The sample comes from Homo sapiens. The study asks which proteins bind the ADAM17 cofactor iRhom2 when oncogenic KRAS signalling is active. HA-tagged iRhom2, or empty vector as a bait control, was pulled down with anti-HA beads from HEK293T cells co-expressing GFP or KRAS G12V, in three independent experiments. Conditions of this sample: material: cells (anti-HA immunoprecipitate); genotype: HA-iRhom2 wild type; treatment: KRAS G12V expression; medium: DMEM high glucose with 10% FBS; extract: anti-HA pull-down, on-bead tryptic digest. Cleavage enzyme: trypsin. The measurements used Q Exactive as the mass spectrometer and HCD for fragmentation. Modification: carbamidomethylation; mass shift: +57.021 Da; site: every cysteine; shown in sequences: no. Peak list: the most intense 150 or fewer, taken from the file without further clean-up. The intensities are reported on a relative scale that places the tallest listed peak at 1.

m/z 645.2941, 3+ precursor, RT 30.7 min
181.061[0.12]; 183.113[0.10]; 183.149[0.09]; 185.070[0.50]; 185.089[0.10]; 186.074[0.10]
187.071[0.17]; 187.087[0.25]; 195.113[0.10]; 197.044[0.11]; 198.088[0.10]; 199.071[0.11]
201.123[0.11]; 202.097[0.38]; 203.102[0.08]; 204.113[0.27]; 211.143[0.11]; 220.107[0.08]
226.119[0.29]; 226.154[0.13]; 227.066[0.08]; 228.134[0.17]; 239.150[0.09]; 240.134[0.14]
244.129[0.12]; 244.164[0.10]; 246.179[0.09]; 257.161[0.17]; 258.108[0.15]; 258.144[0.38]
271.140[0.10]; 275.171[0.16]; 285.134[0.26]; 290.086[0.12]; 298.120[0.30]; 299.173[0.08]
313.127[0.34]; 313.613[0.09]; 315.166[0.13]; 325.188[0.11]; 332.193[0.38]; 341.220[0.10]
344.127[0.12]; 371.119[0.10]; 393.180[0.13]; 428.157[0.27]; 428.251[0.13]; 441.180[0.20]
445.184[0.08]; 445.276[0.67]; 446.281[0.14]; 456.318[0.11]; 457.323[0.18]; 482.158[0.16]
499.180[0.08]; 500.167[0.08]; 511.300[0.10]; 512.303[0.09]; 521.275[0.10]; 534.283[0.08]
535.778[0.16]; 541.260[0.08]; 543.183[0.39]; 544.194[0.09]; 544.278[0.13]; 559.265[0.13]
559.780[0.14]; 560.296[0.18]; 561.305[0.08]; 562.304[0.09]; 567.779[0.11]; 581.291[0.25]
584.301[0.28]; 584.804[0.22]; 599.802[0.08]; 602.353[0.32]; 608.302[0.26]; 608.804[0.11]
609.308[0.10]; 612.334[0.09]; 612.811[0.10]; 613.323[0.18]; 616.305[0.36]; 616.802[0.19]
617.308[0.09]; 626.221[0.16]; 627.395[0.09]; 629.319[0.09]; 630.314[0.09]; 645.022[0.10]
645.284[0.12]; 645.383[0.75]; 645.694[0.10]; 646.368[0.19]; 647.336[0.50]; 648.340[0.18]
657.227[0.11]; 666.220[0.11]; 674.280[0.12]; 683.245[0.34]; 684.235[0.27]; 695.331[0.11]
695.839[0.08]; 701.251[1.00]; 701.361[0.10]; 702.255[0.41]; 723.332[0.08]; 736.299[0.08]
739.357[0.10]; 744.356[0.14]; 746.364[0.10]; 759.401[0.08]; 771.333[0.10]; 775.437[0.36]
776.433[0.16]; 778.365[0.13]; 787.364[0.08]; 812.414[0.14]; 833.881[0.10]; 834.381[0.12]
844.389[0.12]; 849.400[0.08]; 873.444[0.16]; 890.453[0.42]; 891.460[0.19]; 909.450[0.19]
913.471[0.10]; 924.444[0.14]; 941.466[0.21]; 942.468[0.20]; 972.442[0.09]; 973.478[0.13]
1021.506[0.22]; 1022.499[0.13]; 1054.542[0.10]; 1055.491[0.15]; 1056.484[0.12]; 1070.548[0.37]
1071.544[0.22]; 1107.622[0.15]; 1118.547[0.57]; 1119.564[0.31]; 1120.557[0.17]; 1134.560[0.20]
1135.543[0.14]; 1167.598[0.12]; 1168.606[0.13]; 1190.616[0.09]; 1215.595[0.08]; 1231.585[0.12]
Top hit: WQDDTGPPM[Oxidation]DKSDLGQK 98%
Modified residues: oxidation on M9
Mass error: +4.2 ppm
Explained intensity: 29%
Cleavages seen: 10 of 16
From protein: Inactive rhomboid protein 2 (RHBDF2, Q6PJF5)
Position in protein: 526-542
Protein's organism: Homo sapiens
Precursor neutral mass: 1932.860 Da
Residues whose order the peaks leave open: W1-D4, T5-G6, P8-M9, Q16-K17
Assigned peaks: 257.161 -> y2-H2O | 258.144 -> y2-NH3 | 275.171 -> y2 | 298.120 -> b2-NH3 | 299.173 -> internal LGQ | 315.166 -> y3-NH3 | 332.193 -> y3 | 428.251 -> y4-NH3 | 445.276 -> y4 | 446.281 -> y4 M+1 | 535.778 -> y10-CH4SO++ | 559.265 -> y10-NH3++ | 560.296 -> y5 | 567.779 -> y10++ | 584.301 -> y11-CH4SO++ | 584.804 -> y11-CH4SO++ M+1 | 616.305 -> y11++ | 616.802 -> y11++ M+1 | 617.308 -> y11++ M+2 | 629.319 -> y6-H2O | 630.314 -> y6-NH3 | 647.336 -> y6 | 648.340 -> y6 M+1 | 695.331 -> y13++ | 695.839 -> y13++ M+1 | 736.299 -> b13-H2O++ | 775.437 -> y7 | 873.444 -> y8-NH3 | 890.453 -> y8 | 891.460 -> y8 M+1 | 1070.548 -> y10-CH4SO | 1071.544 -> y10-CH4SO M+1 | 1134.560 -> y10 | 1167.598 -> y11-CH4SO | 1168.606 -> y11-CH4SO M+1 | 1231.585 -> y11